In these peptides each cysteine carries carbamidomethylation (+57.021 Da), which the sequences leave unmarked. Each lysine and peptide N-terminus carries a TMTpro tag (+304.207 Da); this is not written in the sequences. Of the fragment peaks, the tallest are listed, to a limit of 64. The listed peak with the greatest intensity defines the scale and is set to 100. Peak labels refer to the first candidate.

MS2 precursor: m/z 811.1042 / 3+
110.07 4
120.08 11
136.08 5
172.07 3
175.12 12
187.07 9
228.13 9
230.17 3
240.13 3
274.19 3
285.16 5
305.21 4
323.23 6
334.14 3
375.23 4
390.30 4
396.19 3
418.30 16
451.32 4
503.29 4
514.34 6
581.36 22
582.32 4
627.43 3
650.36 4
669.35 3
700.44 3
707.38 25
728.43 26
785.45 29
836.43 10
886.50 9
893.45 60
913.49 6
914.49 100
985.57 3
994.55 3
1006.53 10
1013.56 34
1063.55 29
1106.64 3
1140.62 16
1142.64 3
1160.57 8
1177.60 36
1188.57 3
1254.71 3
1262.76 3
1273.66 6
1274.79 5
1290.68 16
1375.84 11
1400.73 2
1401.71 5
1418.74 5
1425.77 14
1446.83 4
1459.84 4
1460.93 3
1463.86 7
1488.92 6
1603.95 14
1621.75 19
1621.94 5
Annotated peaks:
mz,ion
175.12,y_1 +R
274.19,y_2 +V
375.23,y_3 +T
503.29,y_4 +Q
650.36,y_5 +F
707.38,y_6 +G
836.43,y_7 +E
893.45,y_8 +G
1006.53,y_9 +L
1063.55,y_10 +G
1177.60,y_11 +N
1290.68,y_12 +L
1418.74,y_13 +Q
418.30,b_1 +I
581.36,b_2 +Y
728.43,b_3 +F
785.45,b_4 +G
914.49,b_5 +E
1013.56,b_6 +V
1254.71,b_8 +QL
1425.77,b_10 +NG
1160.57,y_11-NH3
1273.66,y_12-NH3
1400.73,y_13-H2O
1401.71,y_13-NH3
390.30,a_1
700.44,a_3
886.50,a_5
985.57,a_6
172.07,int(NG)
187.07,int(GE)
228.13,int(VQ)
285.16,int(LNG)
334.14,int(FGE)
120.08,imm F
136.08,imm Y
305.21,whole tag
Plausible peptides:
1. IYFGEVQLNGLGEGFQTVR (high, 99%)
Modified residues: only the fixed ones; Formula: C105[13C]7H172N26[15N]2O32; Precursor mass error: +1.6 ppm; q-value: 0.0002; Observed mass: 2430.291 Da

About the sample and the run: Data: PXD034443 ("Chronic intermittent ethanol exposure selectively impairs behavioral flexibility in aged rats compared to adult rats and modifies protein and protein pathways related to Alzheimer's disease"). Species sampled: Rattus norvegicus. Conditions of this sample: material: hippocampus; time: young adult (8 weeks old at start); tmt mix: ethanol gavage and water gavage rats; fraction: 10. The protease used was trypsin. Mass spectrometer: Q Exactive HF.